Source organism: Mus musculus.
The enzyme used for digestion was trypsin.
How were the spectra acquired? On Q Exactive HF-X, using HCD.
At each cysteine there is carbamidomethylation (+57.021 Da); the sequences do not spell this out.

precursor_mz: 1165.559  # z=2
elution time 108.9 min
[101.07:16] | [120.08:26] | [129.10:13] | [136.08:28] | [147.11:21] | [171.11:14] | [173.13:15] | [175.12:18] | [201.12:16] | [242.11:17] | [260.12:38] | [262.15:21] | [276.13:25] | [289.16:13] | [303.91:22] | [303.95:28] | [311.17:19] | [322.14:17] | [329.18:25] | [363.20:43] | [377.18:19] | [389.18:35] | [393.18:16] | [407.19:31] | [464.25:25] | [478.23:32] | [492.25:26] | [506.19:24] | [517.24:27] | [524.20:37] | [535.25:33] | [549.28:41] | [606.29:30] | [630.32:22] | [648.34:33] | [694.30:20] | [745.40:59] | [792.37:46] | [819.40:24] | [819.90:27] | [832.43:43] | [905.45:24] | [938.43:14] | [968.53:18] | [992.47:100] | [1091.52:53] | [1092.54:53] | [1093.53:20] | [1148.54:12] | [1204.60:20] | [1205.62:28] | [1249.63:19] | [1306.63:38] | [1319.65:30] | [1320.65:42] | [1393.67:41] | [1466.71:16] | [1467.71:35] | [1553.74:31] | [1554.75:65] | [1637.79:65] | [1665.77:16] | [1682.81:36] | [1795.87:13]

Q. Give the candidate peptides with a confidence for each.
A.
1. SATFQIQ[Deamidated]SFDIVCSPVWTSR (confidence 90%)

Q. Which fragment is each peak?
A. 175.12: y1, 262.15: y2, 363.20: y3, 549.28: y4, 745.40: y6, 832.43: y7, 992.47: y8, 1091.52: y9, 1204.60: y10, 1319.65: y11, 1466.71: y12, 1553.74: y13, 1682.81: y14, 1795.87: y15, 260.12: b3, 407.19: b4, 535.25: b5, 648.34: b6, 242.11: b3-H2O, 389.18: b4-H2O, 517.24: b5-H2O, 630.32: b6-H2O, 1320.65: b12-H2O, 1665.77: b15-NH3, 276.13: int. FQ, 377.18: int. TFQ, 101.07: immonium Q, 120.08: immonium F